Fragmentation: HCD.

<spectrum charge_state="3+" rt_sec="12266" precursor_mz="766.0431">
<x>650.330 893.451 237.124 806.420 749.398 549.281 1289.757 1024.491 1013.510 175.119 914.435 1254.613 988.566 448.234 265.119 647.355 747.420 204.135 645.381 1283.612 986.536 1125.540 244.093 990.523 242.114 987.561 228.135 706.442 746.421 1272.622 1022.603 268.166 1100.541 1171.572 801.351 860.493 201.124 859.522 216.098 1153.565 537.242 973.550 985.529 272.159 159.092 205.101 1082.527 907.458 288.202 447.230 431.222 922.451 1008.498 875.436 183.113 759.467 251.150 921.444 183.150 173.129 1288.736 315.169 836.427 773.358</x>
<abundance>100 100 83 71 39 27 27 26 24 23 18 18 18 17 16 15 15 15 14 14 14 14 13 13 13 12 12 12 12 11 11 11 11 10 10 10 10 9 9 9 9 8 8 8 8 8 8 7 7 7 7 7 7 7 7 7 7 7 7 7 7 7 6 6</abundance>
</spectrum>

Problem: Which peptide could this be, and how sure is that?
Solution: TYGDLNHLVSATMSGVTTC(cam)LR [99%]

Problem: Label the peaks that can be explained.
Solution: 175.119 = y1 | 288.202 = y2 | 448.234 = y3 | 549.281 = y4 | 650.330 = y5 | 749.398 = y6 | 806.420 = y7 | 893.451 = y8 | 447.230 = y8++ | 1024.491 = y9 | 1125.540 = y10 | 1283.612 = y12 | 265.119 = b2 | 801.351 = b7 | 914.435 = b8 | 1013.510 = b9 | 1100.541 = b10 | 1171.572 = b11 | 1272.622 = b12 | 875.436 = y8-H2O | 1082.527 = b10-H2O | 1153.565 = b11-H2O | 1254.613 = b12-H2O | 237.124 = a2 | 773.358 = a7 | 173.129 = internal VT-CO | 183.113 = internal VT-H2O | 201.124 = internal VT | 228.135 = internal LN | 251.150 = internal HL